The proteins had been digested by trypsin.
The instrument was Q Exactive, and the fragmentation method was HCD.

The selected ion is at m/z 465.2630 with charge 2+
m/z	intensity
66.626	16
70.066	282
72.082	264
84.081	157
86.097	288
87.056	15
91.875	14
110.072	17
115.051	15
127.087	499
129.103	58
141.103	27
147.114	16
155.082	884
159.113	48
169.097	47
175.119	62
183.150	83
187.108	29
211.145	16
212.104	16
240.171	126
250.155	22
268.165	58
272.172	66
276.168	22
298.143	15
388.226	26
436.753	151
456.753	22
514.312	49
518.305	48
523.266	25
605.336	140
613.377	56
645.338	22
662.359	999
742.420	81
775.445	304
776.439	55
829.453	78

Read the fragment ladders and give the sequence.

The precursor ion (m/z 465.2630, charge 2+) has a neutral mass of 928.511 Da.

Take water plus a proton (19.018) as the start and read the y series from the C-terminus:
y1 175.119: +156.101 = R
y2 276.168: +101.049 = T
y 518.305: +242.137 = perhaps E + L/I, or K + N (order unknown)
y 605.336: +87.031 = S
y 662.359: +57.023 = G
y 775.445: +113.086 = L/I
What is left from the last y ion to MH+: 154.07 = perhaps G + P (order unknown)

b series, read from the N-terminus, beginning at a proton (1.007):
b2 155.082: +154.075 = perhaps G + P (order unknown)
b3 268.165: +113.083 = L/I

Combined: {154.075}LGS{242.137}TR. These steps give only the mass of each gap. Leu and Ile weigh the same, so both are written L.

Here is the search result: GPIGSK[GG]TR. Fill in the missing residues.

GP weighs 154.074, for the gap of 154.075.
K[GG] weighs 242.138, for the gap of 242.137.
Peptide mass: 928.509 Da (calculated).

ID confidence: 99%
Ion assignments:
mz,ion
70.07,Imm-P
86.10,Imm-L/I
127.09,a(2)
155.08,b(2)
175.12,y(1)
183.15,PI-CO internal
211.15,PI internal
240.17,a(3)
250.16,b(3)-H2O
268.17,b(3)
276.17,y(2)
388.23,y(6)++
436.75,y(7)++
456.75,precursor-NH3++
518.31,y(3)
605.34,y(4)
645.34,y(5)-NH3
662.36,y(5)
775.45,y(6)